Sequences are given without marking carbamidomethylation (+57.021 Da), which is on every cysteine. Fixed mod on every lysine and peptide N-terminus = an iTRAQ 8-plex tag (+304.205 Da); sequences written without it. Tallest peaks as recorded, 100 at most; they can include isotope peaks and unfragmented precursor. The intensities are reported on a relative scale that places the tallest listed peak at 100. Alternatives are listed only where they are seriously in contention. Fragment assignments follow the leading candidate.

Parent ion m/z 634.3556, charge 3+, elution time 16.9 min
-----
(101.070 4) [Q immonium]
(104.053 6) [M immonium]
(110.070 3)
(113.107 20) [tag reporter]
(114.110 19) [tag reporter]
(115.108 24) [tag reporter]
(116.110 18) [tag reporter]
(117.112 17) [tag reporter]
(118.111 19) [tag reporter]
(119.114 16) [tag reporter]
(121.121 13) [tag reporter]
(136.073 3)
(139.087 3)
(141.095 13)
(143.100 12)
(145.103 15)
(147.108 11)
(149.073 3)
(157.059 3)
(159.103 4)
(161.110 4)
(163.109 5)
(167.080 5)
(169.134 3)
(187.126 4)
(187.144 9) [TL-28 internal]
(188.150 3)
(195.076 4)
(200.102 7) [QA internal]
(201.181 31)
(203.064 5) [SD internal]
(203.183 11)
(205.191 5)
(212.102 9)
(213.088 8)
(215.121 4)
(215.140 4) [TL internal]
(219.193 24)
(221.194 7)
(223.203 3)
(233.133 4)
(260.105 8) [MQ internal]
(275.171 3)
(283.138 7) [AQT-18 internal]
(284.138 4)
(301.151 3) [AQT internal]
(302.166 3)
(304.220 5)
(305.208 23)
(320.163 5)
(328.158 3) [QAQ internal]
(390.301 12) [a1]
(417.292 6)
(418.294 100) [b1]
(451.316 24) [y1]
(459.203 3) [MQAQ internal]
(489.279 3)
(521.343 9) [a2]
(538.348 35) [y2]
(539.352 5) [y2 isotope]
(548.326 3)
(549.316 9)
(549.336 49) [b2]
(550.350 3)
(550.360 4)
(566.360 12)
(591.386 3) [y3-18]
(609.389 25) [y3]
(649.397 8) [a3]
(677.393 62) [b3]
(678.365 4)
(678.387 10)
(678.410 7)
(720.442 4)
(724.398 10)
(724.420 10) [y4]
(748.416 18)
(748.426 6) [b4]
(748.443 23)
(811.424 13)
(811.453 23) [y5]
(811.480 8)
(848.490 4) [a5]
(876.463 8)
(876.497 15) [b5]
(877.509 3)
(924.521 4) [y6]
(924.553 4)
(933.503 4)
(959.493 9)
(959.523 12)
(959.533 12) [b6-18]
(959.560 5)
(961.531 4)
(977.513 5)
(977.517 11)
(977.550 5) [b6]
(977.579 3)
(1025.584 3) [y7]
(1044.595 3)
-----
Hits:
- IMQAQTLSDASK (prob. 0.99)
Modifications: only the fixed ones; Calculated monoisotopic mass: 1900.0549 Da; Mass error: -5.2 ppm; Share of listed intensity explained: 58%; Backbone bonds with an ion: 11 of 11; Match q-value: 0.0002

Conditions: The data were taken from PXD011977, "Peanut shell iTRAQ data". Origin (species): Arachis hypogaea. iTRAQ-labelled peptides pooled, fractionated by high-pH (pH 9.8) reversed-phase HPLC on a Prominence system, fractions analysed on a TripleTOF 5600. The sample: run type: fraction series; material: shell; extract: high-pH reversed-phase peptide fraction; itraq channels: mixed treatment conditions. Proteolysis: trypsin. The mass spectrometer used for acquisition was TripleTOF 5600.